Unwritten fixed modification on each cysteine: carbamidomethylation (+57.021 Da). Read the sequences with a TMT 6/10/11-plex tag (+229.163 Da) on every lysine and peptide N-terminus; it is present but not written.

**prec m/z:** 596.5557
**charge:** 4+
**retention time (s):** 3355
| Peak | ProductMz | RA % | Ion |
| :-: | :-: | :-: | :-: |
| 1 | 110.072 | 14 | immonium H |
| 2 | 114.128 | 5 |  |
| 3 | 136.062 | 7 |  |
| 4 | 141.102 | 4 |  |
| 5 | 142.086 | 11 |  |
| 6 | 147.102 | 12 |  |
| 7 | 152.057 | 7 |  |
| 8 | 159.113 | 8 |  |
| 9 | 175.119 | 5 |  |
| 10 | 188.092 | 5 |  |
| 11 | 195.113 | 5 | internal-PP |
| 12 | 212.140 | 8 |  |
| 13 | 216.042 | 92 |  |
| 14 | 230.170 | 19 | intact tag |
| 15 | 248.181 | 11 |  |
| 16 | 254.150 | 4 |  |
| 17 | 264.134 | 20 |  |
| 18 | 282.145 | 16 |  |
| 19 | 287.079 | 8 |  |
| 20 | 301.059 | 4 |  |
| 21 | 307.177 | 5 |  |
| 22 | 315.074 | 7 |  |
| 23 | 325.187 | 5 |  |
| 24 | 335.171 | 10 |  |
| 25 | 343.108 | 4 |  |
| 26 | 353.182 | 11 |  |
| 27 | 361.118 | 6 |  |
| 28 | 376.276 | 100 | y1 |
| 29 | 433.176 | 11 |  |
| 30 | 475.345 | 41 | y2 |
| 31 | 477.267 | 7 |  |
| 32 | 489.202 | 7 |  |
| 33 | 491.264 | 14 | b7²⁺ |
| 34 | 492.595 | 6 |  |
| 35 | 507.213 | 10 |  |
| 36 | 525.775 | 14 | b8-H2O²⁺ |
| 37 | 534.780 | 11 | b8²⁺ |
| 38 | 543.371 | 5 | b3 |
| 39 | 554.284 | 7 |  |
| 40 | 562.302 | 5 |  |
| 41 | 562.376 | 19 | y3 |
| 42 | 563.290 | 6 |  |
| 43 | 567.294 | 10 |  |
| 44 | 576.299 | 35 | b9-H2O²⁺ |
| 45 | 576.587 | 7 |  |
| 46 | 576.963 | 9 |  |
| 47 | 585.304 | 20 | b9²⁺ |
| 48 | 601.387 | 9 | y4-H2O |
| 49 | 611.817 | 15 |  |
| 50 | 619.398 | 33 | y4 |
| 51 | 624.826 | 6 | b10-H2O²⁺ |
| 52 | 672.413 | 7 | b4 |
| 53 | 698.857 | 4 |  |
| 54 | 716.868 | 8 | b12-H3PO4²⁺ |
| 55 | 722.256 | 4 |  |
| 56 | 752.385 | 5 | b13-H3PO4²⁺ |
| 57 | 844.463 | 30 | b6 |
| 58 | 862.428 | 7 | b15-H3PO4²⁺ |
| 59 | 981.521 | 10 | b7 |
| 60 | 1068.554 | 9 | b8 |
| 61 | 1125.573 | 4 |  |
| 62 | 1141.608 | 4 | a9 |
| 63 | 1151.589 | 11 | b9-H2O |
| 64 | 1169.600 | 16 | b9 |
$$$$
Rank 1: LSLEGDHSTPPS(ph)AYGSVK, about even, 60%; alternatively LSLEGDHST(ph)PPSAYGSVK, less likely, 25%; alternatively LSLEGDHSTPPSAY(ph)GSVK, less likely, 15%
Same sequence; the site is what is uncertain.
Precursor neutral mass: 2382.194 Da

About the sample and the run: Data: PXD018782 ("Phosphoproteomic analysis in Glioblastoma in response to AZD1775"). Derived from Homo sapiens. Protease for the digest: trypsin. Fragment ions were generated by HCD.